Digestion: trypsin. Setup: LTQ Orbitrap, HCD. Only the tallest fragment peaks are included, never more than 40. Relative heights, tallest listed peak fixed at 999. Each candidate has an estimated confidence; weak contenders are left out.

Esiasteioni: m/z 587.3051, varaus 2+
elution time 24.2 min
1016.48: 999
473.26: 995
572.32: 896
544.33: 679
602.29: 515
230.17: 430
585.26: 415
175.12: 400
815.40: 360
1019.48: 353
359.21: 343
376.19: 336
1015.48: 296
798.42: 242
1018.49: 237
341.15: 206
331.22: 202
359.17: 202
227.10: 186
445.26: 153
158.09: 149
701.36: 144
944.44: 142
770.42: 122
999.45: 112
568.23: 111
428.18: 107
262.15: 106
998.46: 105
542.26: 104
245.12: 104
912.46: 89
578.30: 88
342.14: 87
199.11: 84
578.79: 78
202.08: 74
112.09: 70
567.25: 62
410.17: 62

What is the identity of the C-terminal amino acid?
R = arginine.

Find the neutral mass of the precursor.
By the relation M = (m/z − 1.00728) × 2, M is 1172.596 Da.

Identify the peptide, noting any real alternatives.
1) (tmt)-ENVPENSR - 0.99

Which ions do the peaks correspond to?
- 112.09: immonium R-NH3
- 158.09: y1-NH3
- 175.12: y1
- 199.11: int(PE-CO)
- 202.08: int(NS)
- 227.10: int(PE)
- 230.17: tag ion
- 245.12: y2-NH3
- 262.15: y2
- 331.22: a1
- 341.15: int(PEN)
- 359.17: y3-NH3
- 359.21: b1
- 376.19: y3
- 428.18: int(PENS)
- 445.26: a2
- 473.26: b2
- 544.33: a3
- 572.32: b3
- 578.30: parent-H2O++
- 578.79: parent-NH3++
- 585.26: y5-NH3
- 602.29: y5
- 701.36: y6
- 770.42: a5
- 798.42: b5
- 815.40: y7
- 912.46: b6